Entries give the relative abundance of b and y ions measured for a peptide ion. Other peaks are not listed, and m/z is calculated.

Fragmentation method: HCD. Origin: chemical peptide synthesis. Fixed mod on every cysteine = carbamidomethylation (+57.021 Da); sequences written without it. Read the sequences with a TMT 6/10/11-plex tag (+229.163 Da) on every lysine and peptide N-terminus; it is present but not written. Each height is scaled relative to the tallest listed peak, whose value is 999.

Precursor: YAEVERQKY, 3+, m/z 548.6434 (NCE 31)
182.081	70	y1+
393.234	180	b1+
412.253	380	y4++
464.271	200	b2+
489.266	230	b6++
526.309	519	y6++
539.339	410	y2+
553.296	70	b7++
593.313	999	b3+
626.348	240	y8++
667.398	440	y3+
692.382	500	b4+
821.424	380	b5+

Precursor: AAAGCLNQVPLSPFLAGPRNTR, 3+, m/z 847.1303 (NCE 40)
175.119	150	y1+
276.167	30	y2+
301.207	200	b1+
322.185	10	y5++
350.696	30	y6++
372.244	220	b2+
386.215	20	y7++
390.210	40	y3+
442.757	20	y8++
443.282	230	b3+
500.303	280	b4+
516.291	10	y9++
564.817	120	y10++
608.333	70	y11++
643.363	20	y5+
660.334	999	b5+
664.875	10	y12++
700.385	40	y6+
713.402	260	y13++
762.936	30	y14++
771.422	30	y7+
773.418	410	b6+
826.965	20	y15++
883.987	20	y16++
884.506	40	y8+
887.461	500	b7+
940.529	30	y17++
1015.519	380	b8+
1020.544	20	y18++
1031.574	20	y9+
1049.055	30	y19++
1084.573	50	y20++
1114.588	120	b9+
1120.092	50	y21++
1128.627	110	y10+
1183.136	30	b21++
1215.659	60	y11+
1328.743	30	y12+
1425.796	220	y13+
1508.809	20	b13+
1524.865	20	y14+

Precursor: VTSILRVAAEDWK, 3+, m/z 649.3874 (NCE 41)
329.239	280	b1+
376.276	460	y1+
430.286	90	b2+
450.297	190	b6++
499.832	30	b7++
517.318	290	b3+
535.350	50	b8++
562.355	999	y2+
570.869	30	b9++
630.402	589	b4+
635.390	130	b10++
658.880	20	y9++
677.382	220	y3+
692.904	779	b11++
715.422	20	y10++
743.486	160	b5+
758.938	60	y11++
785.943	20	b12++
806.425	140	y4+
809.462	200	y12++
877.462	160	y5+
948.499	170	y6+
1047.567	100	y7+
1384.800	50	b11+

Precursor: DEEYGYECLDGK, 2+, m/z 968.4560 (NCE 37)
345.197	350	b1+
376.276	140	y1+
433.297	999	y2+
474.240	310	b2+
548.324	170	y3+
603.282	490	b3+
661.408	90	y4+
766.346	220	b4+
821.439	160	y5+
823.367	280	b5+
950.481	100	y6+
986.430	160	b6+
1113.545	50	y7+
1115.473	180	b7+
1170.566	140	y8+
1275.504	90	b8+
1333.630	70	y9+
1388.588	30	b9+
1462.672	30	y10+
1503.615	150	b10+
1560.636	10	b11+
1591.715	20	y11+

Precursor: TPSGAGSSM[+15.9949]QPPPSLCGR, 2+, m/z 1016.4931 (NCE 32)
175.119	60	y1+
232.140	50	y2+
331.218	999	b1+
392.171	100	y3+
505.255	40	y4+
515.303	80	b3+
572.324	70	b4+
592.287	50	y5+
643.361	100	b5+
689.340	110	y6+
700.383	50	b6+
786.393	250	y7+
787.415	100	b7+
851.388	220	y17++
874.447	50	b8+
883.445	959	y8+
1011.504	60	y9+
1021.482	60	b9+
1149.541	240	b10+
1246.594	30	b11+
1701.768	70	y17+